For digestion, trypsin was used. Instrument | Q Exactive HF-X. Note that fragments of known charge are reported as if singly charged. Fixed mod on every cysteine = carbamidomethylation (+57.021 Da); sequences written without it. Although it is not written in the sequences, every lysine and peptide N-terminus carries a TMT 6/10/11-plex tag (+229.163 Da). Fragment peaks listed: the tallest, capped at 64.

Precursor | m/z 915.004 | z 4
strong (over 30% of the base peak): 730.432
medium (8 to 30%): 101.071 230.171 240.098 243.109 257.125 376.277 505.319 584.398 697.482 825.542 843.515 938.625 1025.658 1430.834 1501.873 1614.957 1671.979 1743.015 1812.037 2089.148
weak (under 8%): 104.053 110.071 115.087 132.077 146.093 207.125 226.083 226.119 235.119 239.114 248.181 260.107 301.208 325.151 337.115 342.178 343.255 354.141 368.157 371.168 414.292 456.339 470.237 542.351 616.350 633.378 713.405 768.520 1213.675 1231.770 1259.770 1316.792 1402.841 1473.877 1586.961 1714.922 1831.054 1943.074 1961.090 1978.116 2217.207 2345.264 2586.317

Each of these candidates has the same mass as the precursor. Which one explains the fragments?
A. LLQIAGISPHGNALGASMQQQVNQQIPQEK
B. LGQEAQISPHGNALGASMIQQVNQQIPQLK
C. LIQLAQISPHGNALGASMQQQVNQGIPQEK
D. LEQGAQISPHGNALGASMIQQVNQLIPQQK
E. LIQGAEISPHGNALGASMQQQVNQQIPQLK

A, namely LLQIAGISPHGNALGASMQQQVNQQIPQEK. The matched b and y ions number 25 for A, 2 for B, 12 for C, 2 for D and 4 for E.

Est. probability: 99%
Labelled peaks: Imm-Q (101.071), Imm-M (104.053), Imm-H (110.071), int(PH-CO) (207.125), int(PQ) (226.119), cleaved tag (230.171), int(PH) (235.119), int(NQ) (243.109), int(QQ) (257.125), int(MQ) (260.107), int(QVN) (342.178), b1 (343.255), int(NQQ) (371.168), y1 (376.277), b2 (456.339), int(QQVN) (470.237), y2 (505.319), b3 (584.398), y3-NH3 (616.350), y3 (633.378), b4 (697.482), y4-NH3 (713.405), y4 (730.432), b5 (768.520), b6 (825.542), y5 (843.515), b7 (938.625), b8 (1025.658), y8 (1213.675), a10 (1231.770), b10 (1259.770), b11 (1316.792), a12 (1402.841), b12 (1430.834), a13 (1473.877), b13 (1501.873), a14 (1586.961), b14 (1614.957), b15 (1671.979), b16 (1743.015), b17-H2O (1812.037), b18-H2O (1943.074), b18 (1961.090), b19 (2089.148), b20 (2217.207), b21 (2345.264)